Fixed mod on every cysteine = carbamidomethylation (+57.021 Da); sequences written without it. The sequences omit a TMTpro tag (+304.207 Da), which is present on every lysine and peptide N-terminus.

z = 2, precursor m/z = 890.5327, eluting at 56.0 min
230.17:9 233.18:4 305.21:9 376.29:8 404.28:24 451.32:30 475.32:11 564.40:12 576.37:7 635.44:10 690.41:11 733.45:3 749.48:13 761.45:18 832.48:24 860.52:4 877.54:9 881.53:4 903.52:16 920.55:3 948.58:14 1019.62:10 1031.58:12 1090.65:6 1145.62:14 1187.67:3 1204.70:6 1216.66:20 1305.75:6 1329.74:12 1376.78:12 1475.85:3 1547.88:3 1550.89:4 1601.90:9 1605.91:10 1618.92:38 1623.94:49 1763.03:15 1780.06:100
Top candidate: VATNAAAQNAIK
How sure: 0.99
PTMs: only the fixed ones | Calculated mass: 1779.0500 Da | Precursor mass error: +0.5 ppm | Share of listed intensity explained: 75% | Measured neutral mass: 1779.051 Da
Assignments:
ion	m/z
whole tag	305.21
a1	376.29
b1	404.28
y1	451.32
b2	475.32
y2	564.40
b3	576.37
y3	635.44
b4	690.41
a5	733.45
y4	749.48
b5	761.45
b6	832.48
y5-NH3	860.52
y5	877.54
p-H2O^2	881.53
b7	903.52
y6	948.58
y7	1019.62
b8	1031.58
y8	1090.65
b9	1145.62
y9-NH3	1187.67
y9	1204.70
b10	1216.66
y10	1305.75
b11	1329.74
y11	1376.78
p	1780.06

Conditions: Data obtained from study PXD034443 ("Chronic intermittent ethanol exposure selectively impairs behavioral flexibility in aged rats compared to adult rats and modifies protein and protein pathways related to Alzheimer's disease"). The sample under study is from Rattus norvegicus. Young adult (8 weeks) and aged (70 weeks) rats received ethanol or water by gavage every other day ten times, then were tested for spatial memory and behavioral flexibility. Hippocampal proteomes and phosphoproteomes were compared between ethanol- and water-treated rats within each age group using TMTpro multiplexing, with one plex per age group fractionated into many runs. Sample details: material: hippocampus; time: young adult (8 weeks old at start); tmt mix: ethanol gavage and water gavage rats; fraction: 8. Proteolysis: trypsin. Run on Q Exactive HF.